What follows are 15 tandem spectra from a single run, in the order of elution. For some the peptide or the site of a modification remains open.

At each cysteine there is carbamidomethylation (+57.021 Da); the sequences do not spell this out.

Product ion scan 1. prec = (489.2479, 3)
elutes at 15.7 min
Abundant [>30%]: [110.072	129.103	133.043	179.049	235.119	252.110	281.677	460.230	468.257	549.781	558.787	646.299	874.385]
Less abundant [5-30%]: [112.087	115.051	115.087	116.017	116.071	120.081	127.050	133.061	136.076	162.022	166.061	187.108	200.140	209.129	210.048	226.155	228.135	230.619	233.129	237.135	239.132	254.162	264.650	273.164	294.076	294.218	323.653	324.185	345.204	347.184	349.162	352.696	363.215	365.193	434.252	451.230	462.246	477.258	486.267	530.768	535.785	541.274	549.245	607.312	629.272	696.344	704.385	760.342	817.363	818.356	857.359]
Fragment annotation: 646.299 [y5]; 110.072 [imm. H]; 179.049 [y1]; 468.257 [internal PRVD]; 235.119 [internal PH]; 874.385 [y8]; 133.043 [imm. C(cam)]; 460.230 [b4-NH3]; 252.110 [internal HN]; 226.155 [b2]; 477.258 [b4]; 345.204 [b3-H2O]; 817.363 [y7]; 349.162 [internal PHN]; 323.653 [y5++]; 294.076 [y2]; 200.140 [internal NI-CO]; 363.215 [b3]; 239.132 [b4++]; 254.162 [internal PR]; 704.385 [b7]; 209.129 [b2-NH3]; 230.619 [b4-NH3++]; 324.185 [b6++]; 760.342 [y6]; 549.245 [y4]; 115.051 [internal GG]; 352.696 [b7++]; 629.272 [y5-NH3]; 857.359 [y8-NH3]; 365.193 [internal HNI]; 228.135 [internal NI]; 462.246 [internal PHNI]; 112.087 [imm. R-NH3]
Candidate peptides:
* KPHNIGGNPRVDC selected as M+2 - 99%
Elemental formula: C60H98N22O19S

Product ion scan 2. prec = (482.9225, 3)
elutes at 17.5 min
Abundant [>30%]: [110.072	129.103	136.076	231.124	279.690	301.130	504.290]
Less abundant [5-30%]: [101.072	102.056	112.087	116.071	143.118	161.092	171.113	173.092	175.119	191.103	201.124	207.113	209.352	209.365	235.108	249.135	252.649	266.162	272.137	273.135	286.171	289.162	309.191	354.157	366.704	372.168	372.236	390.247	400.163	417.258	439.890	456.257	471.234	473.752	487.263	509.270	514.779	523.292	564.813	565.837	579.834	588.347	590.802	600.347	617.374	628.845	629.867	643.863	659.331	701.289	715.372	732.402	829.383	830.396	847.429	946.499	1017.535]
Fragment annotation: 110.072 [imm. H]; 504.290 [y4]; 301.130 [internal HY]; 136.076 [imm. Y]; 235.108 [internal YA]; 273.135 [internal HY-CO]; 487.263 [y4-NH3]; 207.113 [internal YA-CO]; 847.429 [y7]; 617.374 [y5]; 1017.535 [y9]; 201.124 [internal IS]; 732.402 [y6]; 266.162 [b2]; 417.258 [y3]; 439.890 [y11+++]; 590.802 [y10++]; 143.118 [internal AV-CO]; 366.704 [y6++]; 309.191 [y5++]; 830.396 [y7-NH3]; 659.331 [y11++]; 946.499 [y8]; 829.383 [b7]; 473.752 [y8++]; 249.135 [b2-NH3]; 252.649 [y4++]; 715.372 [y6-NH3]; 112.087 [imm. R-NH3]; 289.162 [y2]; 171.113 [internal AV]; 372.168 [internal HYA]; 471.234 [internal HYAV]; 509.270 [y9++]; 272.137 [y2-NH3]; 372.236 [internal SKR]; 600.347 [y5-NH3]
Candidate peptides:
* KHYAVDDISKRN selected as M+1 - 99%
Elemental formula: C62H100N20O20

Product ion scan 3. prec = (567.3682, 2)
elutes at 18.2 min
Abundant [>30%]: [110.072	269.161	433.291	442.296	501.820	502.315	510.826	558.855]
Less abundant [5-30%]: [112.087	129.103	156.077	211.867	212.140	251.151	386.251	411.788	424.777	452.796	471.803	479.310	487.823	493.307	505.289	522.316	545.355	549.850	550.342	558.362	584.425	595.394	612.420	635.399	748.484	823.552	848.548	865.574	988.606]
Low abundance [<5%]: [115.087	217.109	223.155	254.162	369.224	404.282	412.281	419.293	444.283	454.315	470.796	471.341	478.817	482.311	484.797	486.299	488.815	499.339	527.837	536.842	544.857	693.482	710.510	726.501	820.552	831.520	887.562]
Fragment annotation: 558.855 [parent-NH3++]; 433.291 [b7++]; 110.072 [imm. H]; 501.820 [b8++]; 269.161 [y2]; 493.307 [b8-NH3++]; 748.484 [y6]; 612.420 [b5]; 522.316 [y4]; 558.362 [parent-H2O++]; 848.548 [b7-NH3]; 386.251 [b3]; 635.399 [y5]; 865.574 [b7]; 988.606 [y8-NH3]; 112.087 [imm. R-NH3]; 505.289 [y4-NH3]; 424.777 [b7-NH3++]; 251.151 [y2-H2O]; 212.140 [b2-H2O]; 584.425 [a5]; 595.394 [b5-NH3]; 452.796 [y7++]; 887.562 [y7-NH3]; 254.162 [internal PR]; 499.339 [b4]; 471.341 [a4]; 369.224 [b3-NH3]; 482.311 [b4-NH3]; 444.283 [y7-NH3++]
Candidate peptides:
* KTRIIPRHL - 99%
Elemental formula: C51H92N18O11

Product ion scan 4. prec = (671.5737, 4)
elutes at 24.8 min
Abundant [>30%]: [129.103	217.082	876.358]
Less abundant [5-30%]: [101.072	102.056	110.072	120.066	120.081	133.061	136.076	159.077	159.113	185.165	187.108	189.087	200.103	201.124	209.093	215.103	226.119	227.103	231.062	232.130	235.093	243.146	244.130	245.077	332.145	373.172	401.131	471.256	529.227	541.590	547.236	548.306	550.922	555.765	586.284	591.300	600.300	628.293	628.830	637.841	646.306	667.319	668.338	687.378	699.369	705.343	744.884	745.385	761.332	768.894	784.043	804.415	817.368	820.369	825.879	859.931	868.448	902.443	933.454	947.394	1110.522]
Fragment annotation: 217.082 [y2-H2O]; 876.358 [b8]; 547.236 [b5]; 120.066 [y1]; 825.879 [b15++]; 235.093 [y2]; 101.072 [imm. Q]; 646.306 [b6]; 804.415 [y14++]; 226.119 [b2-H2O]; 215.103 [internal VD]; 761.332 [b7]; 231.062 [internal DD]; 550.922 [b15+++]; 245.077 [internal DE]; 102.056 [y1-H2O]; 244.130 [b2]; 529.227 [b5-H2O]; 110.072 [imm. H]; 933.454 [y8]; 471.256 [internal LDNK]; 868.448 [y15++]; 820.369 [y7]; 705.343 [y6]; 947.394 [b9]; 187.108 [internal SV]; 373.172 [b3]; 227.103 [b2-NH3]; 591.300 [y5]; 243.146 [internal NK]; 859.931 [y15-NH3++]; 159.113 [internal SV-CO]; 200.103 [internal AQ]; 817.368 [b15-NH3++]; 628.293 [b6-H2O]; 768.894 [y13++]
Candidate peptides:
* KDESSVDDAQANRPHVLDNKEVDT selected as M+1 - 99%
Elemental formula: C109H176N34O45

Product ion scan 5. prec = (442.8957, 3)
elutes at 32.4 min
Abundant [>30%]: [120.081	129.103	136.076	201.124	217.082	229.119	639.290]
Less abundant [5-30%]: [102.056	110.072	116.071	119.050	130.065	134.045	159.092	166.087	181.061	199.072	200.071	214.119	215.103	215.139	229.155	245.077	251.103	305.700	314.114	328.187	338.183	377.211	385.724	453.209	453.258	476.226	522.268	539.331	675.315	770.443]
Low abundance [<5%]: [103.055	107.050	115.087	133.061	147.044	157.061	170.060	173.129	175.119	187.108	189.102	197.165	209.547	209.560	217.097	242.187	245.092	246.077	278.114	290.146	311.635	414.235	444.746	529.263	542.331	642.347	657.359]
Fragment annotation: 136.076 [imm. Y]; 120.081 [imm. F]; 166.087 [y1]; 385.724 [b7++]; 770.443 [b7]; 377.211 [b7-NH3++]; 542.331 [b5]; 242.187 [b2]; 414.235 [internal LKGD]
Candidate peptides:
* KLKGDLDYNNF - 70%

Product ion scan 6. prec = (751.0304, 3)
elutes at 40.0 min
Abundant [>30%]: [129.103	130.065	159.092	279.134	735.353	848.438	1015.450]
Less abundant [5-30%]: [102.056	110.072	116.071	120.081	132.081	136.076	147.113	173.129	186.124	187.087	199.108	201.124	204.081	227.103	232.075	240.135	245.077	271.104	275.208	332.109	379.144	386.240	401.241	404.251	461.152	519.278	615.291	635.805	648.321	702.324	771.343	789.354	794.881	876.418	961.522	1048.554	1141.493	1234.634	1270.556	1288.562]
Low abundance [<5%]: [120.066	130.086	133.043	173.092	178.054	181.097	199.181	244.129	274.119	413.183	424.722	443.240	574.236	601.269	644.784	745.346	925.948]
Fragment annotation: 159.092 [imm. W]; 129.103 [y1-H2O]; 848.438 [y7]; 735.353 [y6]; 1015.450 [b10]; 789.354 [b8]; 1048.554 [y9]; 227.103 [internal PE]; 275.208 [y2]; 961.522 [y8]; 199.108 [internal PE-CO]; 173.129 [internal SI-CO]; 1270.556 [b12-H2O]; 771.343 [b8-H2O]; 240.135 [b3-NH3]; 519.278 [y4]; 404.251 [y3]; 201.124 [internal SI]; 147.113 [y1]; 648.321 [y5]; 461.152 [internal SEDE]; 386.240 [y3-H2O]; 1234.634 [y10]; 615.291 [b6]; 1288.562 [b12]; 186.124 [b2]; 401.241 [internal SILS]; 702.324 [b7]; 332.109 [internal SED]; 245.077 [internal ED]; 102.056 [imm. E]; 413.183 [internal PEW]; 424.722 [y7++]; 274.119 [internal WS]; 443.240 [b4]; 644.784 [b12++]; 601.269 [b11++]; 130.086 [y1-NH3]
Candidate peptides:
* KGAWGDSSPEWSILSEDEKK selected as M+2 - 99%
Elemental formula: C99H149N25O35

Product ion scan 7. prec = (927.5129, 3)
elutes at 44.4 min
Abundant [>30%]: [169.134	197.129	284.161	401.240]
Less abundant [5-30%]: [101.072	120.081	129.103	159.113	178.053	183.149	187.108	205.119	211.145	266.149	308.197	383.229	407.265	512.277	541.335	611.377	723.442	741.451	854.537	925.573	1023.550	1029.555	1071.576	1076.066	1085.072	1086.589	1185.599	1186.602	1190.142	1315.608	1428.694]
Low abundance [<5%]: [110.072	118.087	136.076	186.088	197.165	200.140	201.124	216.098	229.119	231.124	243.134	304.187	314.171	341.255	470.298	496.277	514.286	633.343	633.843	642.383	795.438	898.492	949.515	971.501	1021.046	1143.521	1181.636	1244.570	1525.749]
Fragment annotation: 401.240 [y4]; 169.134 [internal PV-CO]; 197.129 [internal PV]; 284.161 [internal PVS]; 205.119 [y2]; 1085.072 [b21++]; 611.377 [y6]; 741.451 [b7]; 1190.142 [b23++]; 211.145 [b2-NH3]; 854.537 [b8]; 383.229 [y4-H2O]; 187.108 [y2-H2O]; 266.149 [internal PVS-H2O]; 101.072 [imm. Q]; 407.265 [internal PLPV]; 1076.066 [b21-H2O++]; 308.197 [internal PLP]; 925.573 [b9]; 541.335 [b5]; 723.442 [b7-H2O]; 642.383 [b6]; 243.134 [internal LE]; 314.171 [internal LEA]; 1021.046 [b20++]; 201.124 [internal TV]; 118.087 [y1]; 1181.636 [b23-NH3++]; 898.492 [b17++]; 304.187 [y3]; 341.255 [b3]; 470.298 [b4]; 186.088 [internal GQ]
Candidate peptides:
* KVLEATVIATGPGRLCETSGQPLPVSV selected as M+1 - 99%
Elemental formula: C121H207N33O39S

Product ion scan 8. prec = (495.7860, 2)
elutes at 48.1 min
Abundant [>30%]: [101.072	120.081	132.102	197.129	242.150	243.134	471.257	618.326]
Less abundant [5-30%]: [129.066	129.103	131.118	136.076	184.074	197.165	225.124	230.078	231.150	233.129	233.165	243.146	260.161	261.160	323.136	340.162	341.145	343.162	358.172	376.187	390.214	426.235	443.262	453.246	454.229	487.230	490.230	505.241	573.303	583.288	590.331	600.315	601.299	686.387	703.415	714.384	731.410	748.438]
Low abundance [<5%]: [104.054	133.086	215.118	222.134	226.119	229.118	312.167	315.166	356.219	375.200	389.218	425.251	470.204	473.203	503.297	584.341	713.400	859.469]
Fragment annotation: 618.326 [b5]; 242.150 [y2-H2O]; 120.081 [imm. F]; 132.102 [y1]; 101.072 [imm. Q]; 243.134 [y2-NH3]; 471.257 [b4]; 731.410 [b6]; 590.331 [a5]; 358.172 [b3]; 343.162 [internal NDI]; 260.161 [y2]; 601.299 [b5-NH3]; 703.415 [a6]; 233.165 [internal IF-CO]; 340.162 [b3-H2O]; 261.160 [internal IF]; 454.229 [b4-NH3]; 600.315 [b5-H2O]; 490.230 [internal NDIF]; 443.262 [a4]; 243.146 [b2]; 376.187 [internal DIF]; 714.384 [b6-NH3]; 453.246 [b4-H2O]; 230.078 [internal ND]; 341.145 [b3-NH3]; 859.469 [b7]; 356.219 [y3-NH3]; 713.400 [b6-H2O]; 226.119 [b2-NH3]; 229.118 [internal DI]; 389.218 [internal FLQ]
Candidate peptides:
* KNDIFLQL - 99%
Elemental formula: C46H75N11O13

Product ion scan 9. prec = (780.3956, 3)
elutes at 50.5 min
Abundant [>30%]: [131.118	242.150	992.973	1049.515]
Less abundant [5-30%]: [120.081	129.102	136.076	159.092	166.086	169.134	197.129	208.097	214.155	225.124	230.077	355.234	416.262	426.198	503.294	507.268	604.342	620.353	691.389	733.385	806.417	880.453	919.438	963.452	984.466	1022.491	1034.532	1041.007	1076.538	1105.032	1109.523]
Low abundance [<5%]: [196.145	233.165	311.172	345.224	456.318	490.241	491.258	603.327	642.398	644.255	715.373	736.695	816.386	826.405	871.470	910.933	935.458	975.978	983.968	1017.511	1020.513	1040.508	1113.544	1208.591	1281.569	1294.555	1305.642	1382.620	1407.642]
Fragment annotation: 242.150 [b2]; 1049.515 [y19++]; 992.973 [y18++]; 225.124 [b2-NH3]; 691.389 [y6]; 120.081 [imm. F]; 919.438 [y17++]; 1022.491 [y9]; 355.234 [b3]; 806.417 [y7]; 214.155 [a2]; 1105.032 [y20-NH3++]; 166.086 [y1]; 507.268 [y4]; 1041.007 [y19-NH3++]; 620.353 [y5]; 984.466 [y18-NH3++]; 1040.508 [y19-H2O++]; 826.405 [y15++]; 1281.569 [y12]; 983.968 [y18-H2O++]; 490.241 [y4-NH3]; 910.933 [y17-NH3++]; 1113.544 [y20++]; 935.458 [y8]; 816.386 [b15-NH3++]; 1382.620 [y13]; 603.327 [y5-NH3]
Candidate peptides:
* LQIFGERLTGSDSEDALRNAF - 98%
Elemental formula: C101H159N29O35

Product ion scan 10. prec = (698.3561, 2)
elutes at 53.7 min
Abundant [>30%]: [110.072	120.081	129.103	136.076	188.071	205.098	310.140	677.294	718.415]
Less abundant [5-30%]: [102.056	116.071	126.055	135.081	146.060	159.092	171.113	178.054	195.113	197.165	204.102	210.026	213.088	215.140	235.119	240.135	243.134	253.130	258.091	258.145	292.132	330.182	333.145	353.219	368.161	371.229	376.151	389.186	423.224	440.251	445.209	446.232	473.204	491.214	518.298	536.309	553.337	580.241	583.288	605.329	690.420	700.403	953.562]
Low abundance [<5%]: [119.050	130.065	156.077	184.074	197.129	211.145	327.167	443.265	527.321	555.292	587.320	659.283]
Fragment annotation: 677.294 [y5]; 136.076 [imm. Y]; 205.098 [y1]; 310.140 [internal PPD]; 120.081 [imm. F]; 718.415 [b6]; 159.092 [imm. W]; 368.161 [y2]; 213.088 [internal PD]; 473.204 [internal PPDY]; 580.241 [y4]; 376.151 [internal PDY]; 690.420 [a6]; 258.145 [b2]; 700.403 [b6-H2O]; 371.229 [b3]; 605.329 [b5]; 353.219 [b3-H2O]; 240.135 [b2-H2O]; 102.056 [imm. E]; 215.140 [internal EL-CO]; 243.134 [internal EL]; 423.224 [internal IPPD]; 518.298 [b4]; 195.113 [internal PP]; 659.283 [y5-H2O]; 211.145 [internal IP]; 587.320 [b5-H2O]
Candidate peptides:
* KELFSIPPDYW selected as M+1 - 99%
Elemental formula: C69H95N13O18

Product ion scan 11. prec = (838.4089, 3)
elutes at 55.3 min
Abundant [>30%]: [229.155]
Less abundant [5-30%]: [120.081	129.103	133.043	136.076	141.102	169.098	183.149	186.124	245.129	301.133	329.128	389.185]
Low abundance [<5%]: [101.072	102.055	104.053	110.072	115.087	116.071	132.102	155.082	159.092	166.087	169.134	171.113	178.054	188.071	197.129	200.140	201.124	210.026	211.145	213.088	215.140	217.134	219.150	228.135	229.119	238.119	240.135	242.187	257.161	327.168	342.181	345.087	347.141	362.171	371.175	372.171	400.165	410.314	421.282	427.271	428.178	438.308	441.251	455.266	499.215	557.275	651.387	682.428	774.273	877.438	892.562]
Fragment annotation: 229.155 [y2]; 329.128 [internal PAC]; 133.043 [imm. C(cam)]; 120.081 [imm. F]; 169.098 [internal AP]; 245.129 [internal PF]; 389.185 [y3]; 141.102 [internal AP-CO]; 197.129 [internal PV]; 169.134 [internal PV-CO]; 211.145 [b4-NH3++]; 438.308 [b4]; 217.134 [internal PF-CO]; 455.266 [internal PFPL]; 104.053 [imm. M]; 557.275 [y5]; 682.428 [b6]; 892.562 [b8]; 441.251 [internal PVPF]; 342.181 [internal PFP]; 240.135 [internal APA]; 371.175 [y3-H2O]; 400.165 [internal APAC]; 242.187 [b2]; 132.102 [y1]; 651.387 [internal PVPFPL]; 499.215 [internal PDTNA]; 213.088 [internal PD]; 410.314 [a4]; 421.282 [b4-NH3]; 428.178 [internal PDTN]
Candidate peptides:
* KIPVPFPLPDTNACDSMAPACPL selected as M+2 - 60%
* KIPVPFPLPDTN[Deamidated]ACDSMAPACPL selected as M+1 - 30%
Deamidation and a 13C precursor both add about 1 Da.

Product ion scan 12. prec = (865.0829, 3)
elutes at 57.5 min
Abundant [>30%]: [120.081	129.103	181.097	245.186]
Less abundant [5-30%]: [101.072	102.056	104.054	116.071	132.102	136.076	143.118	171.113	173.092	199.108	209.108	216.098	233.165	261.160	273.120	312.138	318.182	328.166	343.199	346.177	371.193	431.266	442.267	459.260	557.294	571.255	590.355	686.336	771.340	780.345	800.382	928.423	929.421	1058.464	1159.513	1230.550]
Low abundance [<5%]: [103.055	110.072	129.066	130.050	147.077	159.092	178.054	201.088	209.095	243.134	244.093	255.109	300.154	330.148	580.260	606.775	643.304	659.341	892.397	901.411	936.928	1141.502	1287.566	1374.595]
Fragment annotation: 120.081 [imm. F]; 181.097 [internal PT-H2O]; 245.186 [y2]; 328.166 [internal PTF-H2O]; 780.345 [b15++]; 346.177 [internal PTF]; 199.108 [internal PT]; 590.355 [y5]; 171.113 [internal GI]; 929.421 [b8]; 1058.464 [b9]; 459.260 [internal PTFL]; 233.165 [internal FL-CO]; 1230.550 [b11]; 132.102 [y1]; 261.160 [internal FL]; 102.056 [imm. E]; 1159.513 [b10]; 216.098 [internal SQ]; 173.092 [internal TA]; 442.267 [b4]; 101.072 [imm. Q]; 104.054 [imm. M]; 800.382 [b7]; 312.138 [internal MPT-H2O]; 371.193 [internal GIEA]; 686.336 [b6]; 771.340 [b15-H2O++]; 143.118 [internal GI-CO]; 571.255 [b10-H2O++]; 343.199 [b3]; 273.120 [internal GSQ]; 557.294 [b5]; 1141.502 [b10-H2O]; 936.928 [b18++]; 330.148 [internal MPT]; 892.397 [b17-H2O++]; 243.134 [internal IE]; 1287.566 [b12]; 244.093 [internal EN]; 201.088 [internal EA]; 1374.595 [b13]; 580.260 [b10++]; 606.775 [b11-H2O++]; 300.154 [internal GIE]; 901.411 [b17++]; 255.109 [internal GSQ-H2O]; 129.066 [internal AG]
Candidate peptides:
* KVDVDENEETAGSQGIEAMPTFLL - 99%
Elemental formula: C111H177N27O42S

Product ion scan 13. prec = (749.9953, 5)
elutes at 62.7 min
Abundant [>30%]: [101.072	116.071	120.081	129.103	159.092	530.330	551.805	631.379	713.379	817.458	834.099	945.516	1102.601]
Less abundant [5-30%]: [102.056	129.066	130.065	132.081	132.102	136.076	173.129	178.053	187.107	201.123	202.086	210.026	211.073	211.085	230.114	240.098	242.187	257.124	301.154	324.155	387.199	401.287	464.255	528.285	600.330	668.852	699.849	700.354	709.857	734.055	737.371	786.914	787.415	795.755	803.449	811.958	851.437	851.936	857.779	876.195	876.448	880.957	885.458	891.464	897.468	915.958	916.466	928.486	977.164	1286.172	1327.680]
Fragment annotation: 631.379 [y5]; 817.458 [y6]; 159.092 [imm. W]; 120.081 [imm. F]; 101.072 [imm. Q]; 713.379 [b13++]; 551.805 [b10++]; 1102.601 [b10]; 945.516 [y7]; 834.099 [b22+++]; 530.330 [y4]; 600.330 [b11++]; 857.779 [b23+++]; 916.466 [b16++ isotope]; 928.486 [y7-NH3]; 464.255 [y7-H2O++]; 891.464 [b24+++]; 102.056 [imm. E]; 787.415 [b14++ isotope]; 401.287 [y3]; 786.914 [b14++]; 851.936 [b15++ isotope]; 132.102 [y1]; 915.958 [b16++]; 257.124 [internal QQ]; 851.437 [b15++]; 187.107 [internal VS]; 1286.172 [b23++]; 324.155 [internal PPE]; 242.187 [b2]; 301.154 [internal ATQ]; 230.114 [internal TQ]; 1327.680 [b24-H2O++]; 795.755 [b21+++]; 387.199 [internal ERT]; 528.285 [y8-H2O++]
Candidate peptides:
* KLGQAERTAFPPEFEELVRVSDATQQWTERIL selected as M+1 - 99%
Elemental formula: C167H262N46O52

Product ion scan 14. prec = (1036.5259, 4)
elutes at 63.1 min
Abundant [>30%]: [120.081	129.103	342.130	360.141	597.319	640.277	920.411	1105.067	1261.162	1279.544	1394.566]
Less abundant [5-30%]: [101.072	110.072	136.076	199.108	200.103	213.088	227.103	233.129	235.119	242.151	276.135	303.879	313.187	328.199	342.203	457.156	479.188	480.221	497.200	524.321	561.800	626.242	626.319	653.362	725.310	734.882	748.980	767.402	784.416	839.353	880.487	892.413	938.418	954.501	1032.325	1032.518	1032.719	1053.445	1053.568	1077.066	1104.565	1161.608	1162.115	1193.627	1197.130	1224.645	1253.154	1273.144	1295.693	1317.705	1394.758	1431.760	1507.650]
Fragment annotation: 1279.544 [y11]; 640.277 [y11++]; 597.319 [b11++]; 360.141 [y3]; 120.081 [imm. F]; 1261.162 [b23++]; 1394.566 [y12]; 342.130 [y3-H2O]; 1105.067 [b20++]; 920.411 [y8-H2O]; 497.200 [y4]; 328.199 [b3]; 1431.760 [b26++]; 1197.130 [b22++]; 839.353 [y7]; 227.103 [internal PE]; 1162.115 [b21++ isotope]; 101.072 [imm. Q]; 110.072 [imm. H]; 626.242 [y5]; 479.188 [y4-H2O]; 200.103 [internal AQ]; 1053.445 [y9]; 1317.705 [b24++]; 725.310 [y6]; 938.418 [y8]; 784.416 [b14++]; 653.362 [b6]; 734.882 [b13++]; 1193.627 [b11]; 199.108 [internal PE-CO]; 1161.608 [b21++]; 242.151 [internal LQ]; 524.321 [b5]; 457.156 [internal DPED]; 213.088 [internal DP]; 276.135 [internal FQ]; 767.402 [b7]; 235.119 [internal HP]; 342.203 [internal LLD]; 880.487 [b8]; 480.221 [internal NVEH]; 561.800 [b10++]; 1507.650 [y13]; 313.187 [internal LAQ]
Candidate peptides:
* KAQPVENLQNAFQVAEDRLGLAQLLDPEDVNVEHPDE selected as M+2 - 99%
Elemental formula: C179H282N50O63

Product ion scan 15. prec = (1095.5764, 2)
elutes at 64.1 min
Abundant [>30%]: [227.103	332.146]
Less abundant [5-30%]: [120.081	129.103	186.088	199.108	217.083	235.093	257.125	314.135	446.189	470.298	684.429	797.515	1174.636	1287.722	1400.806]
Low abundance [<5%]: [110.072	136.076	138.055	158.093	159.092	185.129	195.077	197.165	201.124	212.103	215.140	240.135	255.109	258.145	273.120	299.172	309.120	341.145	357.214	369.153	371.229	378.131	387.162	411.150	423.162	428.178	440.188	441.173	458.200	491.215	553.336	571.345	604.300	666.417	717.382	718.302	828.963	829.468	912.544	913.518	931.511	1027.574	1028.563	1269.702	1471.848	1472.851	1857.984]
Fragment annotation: 332.146 [y3]; 227.103 [internal PE]; 199.108 [internal PE-CO]; 314.135 [y3-H2O]; 1287.722 [b11]; 120.081 [imm. F]; 446.189 [y4]; 186.088 [internal AN]; 217.083 [y2-H2O]; 1400.806 [b12]; 684.429 [b6]; 1174.636 [b10]; 257.125 [internal ANA]; 797.515 [b7]; 470.298 [b4]; 235.093 [y2]; 571.345 [b5]; 212.103 [internal NP]; 1027.574 [b9]; 258.145 [b2]; 491.215 [internal LDDF]; 1472.851 [b13 isotope]; 829.468 [b15++ isotope]; 428.178 [y4-H2O]; 341.145 [internal NPE]; 1471.848 [b13]; 357.214 [b3]; 240.135 [b2-H2O]; 912.544 [b8]; 553.336 [b5-H2O]; 215.140 [internal LT]; 666.417 [b6-H2O]; 158.093 [internal AN-CO]; 378.131 [internal DDF]; 255.109 [internal NAS-H2O]; 828.963 [b15++]; 273.120 [internal NAS]; 387.162 [internal NASN]; 1857.984 [b17]; 299.172 [internal IAN]; 185.129 [internal IA]; 718.302 [y7]; 1269.702 [b11-H2O]
Candidate peptides:
* KEVLTLLDDFLIANASNPES selected as M+1 - 99%
Elemental formula: C97H157N23O34

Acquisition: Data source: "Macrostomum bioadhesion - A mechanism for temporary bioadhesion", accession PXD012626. The origin of the sample is Macrostomum lignano. The sample: strain: DV1; material: tail tissue; extract: deglycosylated. The protease here was Lys-N. The measurements used Q Exactive as the mass spectrometer and HCD for fragmentation.